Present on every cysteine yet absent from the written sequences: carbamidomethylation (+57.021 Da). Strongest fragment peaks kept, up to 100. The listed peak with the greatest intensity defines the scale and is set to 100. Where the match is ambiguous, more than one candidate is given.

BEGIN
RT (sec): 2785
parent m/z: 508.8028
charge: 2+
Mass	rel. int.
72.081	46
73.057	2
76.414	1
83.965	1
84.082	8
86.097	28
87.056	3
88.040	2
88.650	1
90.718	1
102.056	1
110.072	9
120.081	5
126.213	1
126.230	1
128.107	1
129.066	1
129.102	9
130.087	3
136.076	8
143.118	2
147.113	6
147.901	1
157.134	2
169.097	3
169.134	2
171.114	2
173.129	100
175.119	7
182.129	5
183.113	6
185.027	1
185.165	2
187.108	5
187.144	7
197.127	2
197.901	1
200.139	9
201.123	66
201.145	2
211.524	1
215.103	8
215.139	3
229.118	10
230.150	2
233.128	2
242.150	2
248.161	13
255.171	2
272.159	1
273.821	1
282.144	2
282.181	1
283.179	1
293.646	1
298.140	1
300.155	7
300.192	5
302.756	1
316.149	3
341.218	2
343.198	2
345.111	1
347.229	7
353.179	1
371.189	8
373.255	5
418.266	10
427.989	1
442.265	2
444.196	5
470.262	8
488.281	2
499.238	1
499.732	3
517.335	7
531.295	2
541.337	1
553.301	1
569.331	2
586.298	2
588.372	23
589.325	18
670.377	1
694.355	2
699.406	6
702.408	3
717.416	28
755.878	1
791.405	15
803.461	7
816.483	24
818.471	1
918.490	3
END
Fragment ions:
m/z 147.113: y1 +K
m/z 248.161: y2 +T
m/z 347.229: y3 +V
m/z 418.266: y4 +A
m/z 517.335: y5 +V
m/z 588.372: y6 +A
m/z 717.416: y7 +E
m/z 816.483: y8 +V
m/z 201.123: b2 +SL
m/z 300.192: b3 +V
m/z 670.377: b7
m/z 129.102: y1-H2O
m/z 130.087: y1-NH3
m/z 230.150: y2-H2O
m/z 699.406: y7-H2O
m/z 183.113: b2-H2O
m/z 282.181: b3-H2O
m/z 173.129: a2
m/z 143.118: internal-AV-CO
m/z 171.114: internal-AV
m/z 229.118: internal-VE
m/z 242.150: internal-AVA
m/z 272.159: internal-AVT
m/z 282.144: internal-VEA-H2O
m/z 300.155: internal-VEA
m/z 341.218: internal-AVAV
m/z 72.081: immonium V
m/z 84.082: immonium K-NH3
m/z 86.097: immonium L/I
m/z 102.056: immonium E
Sequence: SLVEAVAVTK (high)
PTMs: none; Molecular formula: C45H81N11O15; Calculated mass: 1015.5914 Da; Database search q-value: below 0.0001; From protein: Large ribosomal subunit protein mL42 (mRpL42, Q7K0A0); Observed mass: 1015.591 Da

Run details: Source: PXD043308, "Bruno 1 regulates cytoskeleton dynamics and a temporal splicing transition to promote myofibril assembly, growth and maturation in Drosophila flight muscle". Organism of origin: Drosophila melanogaster. The study examines how the CELF family RNA-binding protein Bruno 1 (Bru1) controls myofibril assembly, growth and maturation and a developmental splicing transition in Drosophila indirect flight muscle. Whole-proteome label-free mass spectrometry compared control (w1118) and bru1 mutant (bru1M2) flight muscle at 72 h after puparium formation and in 1-day adults, with 4 biological replicates per genotype, alongside mRNA-Seq. Conditions of this sample: material: flight muscle. Proteolytic enzyme: trypsin. Run on Q Exactive HF, fragmented with HCD.